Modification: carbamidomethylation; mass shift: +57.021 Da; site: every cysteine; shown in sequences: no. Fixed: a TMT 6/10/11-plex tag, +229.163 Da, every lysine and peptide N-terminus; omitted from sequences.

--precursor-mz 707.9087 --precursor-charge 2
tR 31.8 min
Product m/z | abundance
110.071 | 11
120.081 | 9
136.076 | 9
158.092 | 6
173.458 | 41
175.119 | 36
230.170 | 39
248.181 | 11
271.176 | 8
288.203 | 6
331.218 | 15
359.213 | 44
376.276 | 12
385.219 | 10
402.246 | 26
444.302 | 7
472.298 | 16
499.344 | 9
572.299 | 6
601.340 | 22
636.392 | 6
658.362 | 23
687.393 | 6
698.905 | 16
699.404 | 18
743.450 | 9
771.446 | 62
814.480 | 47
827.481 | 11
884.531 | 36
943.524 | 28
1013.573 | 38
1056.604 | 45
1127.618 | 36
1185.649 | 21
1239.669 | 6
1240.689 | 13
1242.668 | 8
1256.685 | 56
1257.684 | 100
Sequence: EIEGLLENIR (99%)
Intensity explained: 65%
From protein: Kinesin-like protein KIF3A (KIF3A, Q9Y496)
Location: 570-579
Protein's organism: Homo sapiens
Neutral mass: 1413.803 Da
Order not shown by the fragments: none
Matched peaks:
175.119	y1
288.203	y2
402.246	y3
814.480	y7
943.524	y8
1056.604	y9
359.213	b1
472.298	b2
601.340	b3
658.362	b4
771.446	b5
884.531	b6
1013.573	b7
1127.618	b8
1240.689	b9
158.092	y1-17
271.176	y2-17
385.219	y3-17
331.218	a1
444.302	a2
743.450	a5
698.905	precursor-18^2
230.170	whole tag
699.404	precursor-18^2 13C

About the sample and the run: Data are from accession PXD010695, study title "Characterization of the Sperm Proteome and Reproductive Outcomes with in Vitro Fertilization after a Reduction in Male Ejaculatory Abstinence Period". organism=Homo sapiens. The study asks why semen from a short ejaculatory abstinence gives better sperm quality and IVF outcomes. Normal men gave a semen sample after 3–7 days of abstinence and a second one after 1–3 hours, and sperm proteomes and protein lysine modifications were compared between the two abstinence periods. The enzyme used for digestion was trypsin. How were the spectra acquired? On Orbitrap Fusion, using HCD.